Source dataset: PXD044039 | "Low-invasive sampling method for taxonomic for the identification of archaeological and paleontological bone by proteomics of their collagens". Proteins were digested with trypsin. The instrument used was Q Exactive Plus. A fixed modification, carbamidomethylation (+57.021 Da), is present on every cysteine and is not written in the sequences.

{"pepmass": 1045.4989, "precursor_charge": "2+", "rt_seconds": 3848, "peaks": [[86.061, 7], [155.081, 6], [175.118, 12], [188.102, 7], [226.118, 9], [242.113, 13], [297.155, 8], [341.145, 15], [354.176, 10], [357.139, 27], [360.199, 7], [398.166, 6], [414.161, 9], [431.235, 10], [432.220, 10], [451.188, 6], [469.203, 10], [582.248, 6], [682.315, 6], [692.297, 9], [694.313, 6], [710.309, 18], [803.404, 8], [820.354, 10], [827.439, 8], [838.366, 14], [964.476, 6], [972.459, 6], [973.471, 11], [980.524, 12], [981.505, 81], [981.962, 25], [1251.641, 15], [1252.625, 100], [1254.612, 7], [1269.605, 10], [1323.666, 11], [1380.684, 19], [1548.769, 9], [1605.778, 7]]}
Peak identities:
175.118 y1 +R
360.199 y3 +GQ
431.235 y4 +A
827.439 y8
981.505 y10 +PG
973.471 y22 2+
242.113 b3 +GSP
964.476 y10-NH3
226.118 internal GPA
297.155 internal PAGA
341.145 internal DGPA
357.139 internal PGSD
414.161 internal PGSDG
Putative peptide: GSPGSDGPAGAPGTPGPQ(+0.98)GIAGQR [0.80]